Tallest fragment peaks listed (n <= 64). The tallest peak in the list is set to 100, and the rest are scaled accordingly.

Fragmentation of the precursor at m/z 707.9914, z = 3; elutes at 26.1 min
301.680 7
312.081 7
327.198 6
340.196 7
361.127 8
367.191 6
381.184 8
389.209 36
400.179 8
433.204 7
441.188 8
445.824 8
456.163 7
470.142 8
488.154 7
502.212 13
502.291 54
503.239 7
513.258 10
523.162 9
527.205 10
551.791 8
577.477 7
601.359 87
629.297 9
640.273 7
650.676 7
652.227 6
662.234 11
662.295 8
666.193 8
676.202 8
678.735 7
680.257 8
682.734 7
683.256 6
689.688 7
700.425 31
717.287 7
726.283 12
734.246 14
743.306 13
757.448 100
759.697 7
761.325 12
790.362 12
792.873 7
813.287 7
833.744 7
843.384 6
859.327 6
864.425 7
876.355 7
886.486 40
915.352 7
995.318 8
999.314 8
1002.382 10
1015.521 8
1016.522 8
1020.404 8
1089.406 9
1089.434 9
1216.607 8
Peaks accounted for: 389.209 = y4; 502.291 = y5 +I; 601.359 = y6 +V; 700.425 = y7 +V; 757.448 = y8 +G; 886.486 = y9 +E; 1015.521 = y10 +E; 551.791 = y11^2 +S; 503.239 = b5; 761.325 = b7 +EE; 876.355 = b8 +D; 1020.404 = b10 +GS; 743.306 = b7-H2O; 859.327 = b8-NH3; 915.352 = b9-H2O; 1002.382 = b10-H2O; 1089.434 = b11-H2O; 327.198 = internal VIN; 488.154 = internal NEED; 1016.522 = y10 isotope
First choice: SSTINEEDGSSEEGVVINAGK
Confidence: 0.99
Formula: C85H140N24O39 | Calculated monoisotopic mass: 2120.9710 Da | Precursor mass error: -8.7 ppm | Share of listed intensity explained: 57% | Backbone bonds with an ion: 11 of 20 | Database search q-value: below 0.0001 | Order not shown by the fragments: S1-N5, G9-S10, N18-K21

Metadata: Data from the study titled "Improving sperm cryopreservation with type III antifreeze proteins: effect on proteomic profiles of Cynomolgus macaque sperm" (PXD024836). Sample details: organism: Macaca fascicularis; material: sperm. Proteolytic enzyme: trypsin. Which instrument? timsTOF Pro.